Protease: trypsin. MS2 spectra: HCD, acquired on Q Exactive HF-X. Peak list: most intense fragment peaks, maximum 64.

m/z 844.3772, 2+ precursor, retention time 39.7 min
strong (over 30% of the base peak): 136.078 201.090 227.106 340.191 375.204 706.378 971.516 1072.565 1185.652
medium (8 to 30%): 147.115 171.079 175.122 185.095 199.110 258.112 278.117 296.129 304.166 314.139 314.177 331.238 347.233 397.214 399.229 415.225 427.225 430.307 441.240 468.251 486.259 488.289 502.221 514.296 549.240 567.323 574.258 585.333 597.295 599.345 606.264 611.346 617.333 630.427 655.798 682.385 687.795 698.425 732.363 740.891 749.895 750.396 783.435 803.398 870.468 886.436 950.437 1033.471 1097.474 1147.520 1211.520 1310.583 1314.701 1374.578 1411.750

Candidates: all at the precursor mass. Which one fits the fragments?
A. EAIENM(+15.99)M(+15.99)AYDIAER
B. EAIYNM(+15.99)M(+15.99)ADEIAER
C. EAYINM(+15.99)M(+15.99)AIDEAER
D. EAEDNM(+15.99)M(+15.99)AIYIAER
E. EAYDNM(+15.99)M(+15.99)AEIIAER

Which one? B, EAIYNM(+15.99)M(+15.99)ADEIAER. Looking at matched b and y ions, we get 8 for A, 16 for B, 11 for C, 5 for D and 5 for E.

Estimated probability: 0.99
Fragment matches: 201.090 b2, 375.204 y3, 136.078 immonium Y, 803.398 y7, 314.177 b3, 732.363 y6, 1211.520 y10, 687.795 y11(2+), 950.437 y8, 1147.520 y10-64, 175.122 y1, 606.264 y10(2+), 1097.474 y9, 617.333 y5, 488.289 y4, 1374.578 y11, 1310.583 y11-64, 1033.471 y9-64, 549.240 y9(2+), 304.166 y2, 886.436 y8-64, 655.798 y11-64(2+), 574.258 b5-17
Likely also present: TSSPEITTSTATYTVK (2+), giving 147.115 y1, 347.233 y3, 502.221 b5, 611.346 y5, 682.385 y6, 783.435 y7, 870.468 y8, 971.516 y9, 1072.565 y10, 1185.652 y11, 1314.701 y12, 1411.750 y13